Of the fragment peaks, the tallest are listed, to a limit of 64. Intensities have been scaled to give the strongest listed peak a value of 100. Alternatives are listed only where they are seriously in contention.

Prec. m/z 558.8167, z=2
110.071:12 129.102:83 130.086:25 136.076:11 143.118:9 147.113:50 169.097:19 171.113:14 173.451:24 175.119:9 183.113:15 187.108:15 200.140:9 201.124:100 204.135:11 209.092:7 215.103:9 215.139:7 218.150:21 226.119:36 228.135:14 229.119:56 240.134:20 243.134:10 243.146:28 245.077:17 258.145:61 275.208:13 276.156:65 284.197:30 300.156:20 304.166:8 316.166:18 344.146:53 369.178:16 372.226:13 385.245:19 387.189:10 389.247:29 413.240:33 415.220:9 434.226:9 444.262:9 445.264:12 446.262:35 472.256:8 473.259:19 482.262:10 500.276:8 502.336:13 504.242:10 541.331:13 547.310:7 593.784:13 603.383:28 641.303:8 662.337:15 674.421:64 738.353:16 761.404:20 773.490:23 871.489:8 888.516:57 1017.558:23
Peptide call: VEDVATINKK, probability 99%
Calculated mass: 1115.6186 Da; Intensity explained: 46%
Annotation: 129.102 [y1-18], 130.086 [y1-17], 147.113 [y1], 201.124 [a2], 229.119 [b2], 275.208 [y2], 344.146 [b3], 372.226 [y3-17], 385.245 [int(VATI)], 387.189 [int(DVAT)], 389.247 [y3], 500.276 [y9-18(2+)], 502.336 [y4], 603.383 [y5], 674.421 [y6], 773.490 [y7], 871.489 [y8-17], 888.516 [y8], 1017.558 [y9]

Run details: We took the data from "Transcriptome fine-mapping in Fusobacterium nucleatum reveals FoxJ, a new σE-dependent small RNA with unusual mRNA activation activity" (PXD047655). The origin of the sample is Fusobacterium nucleatum subsp. nucleatum ATCC 23726. Conditions of this sample: strain: ATCC 23726; material: cells; genome: NZ_CP028109.1. Protease: trypsin. Spectra were acquired by HCD fragmentation; the instrument was Orbitrap Fusion.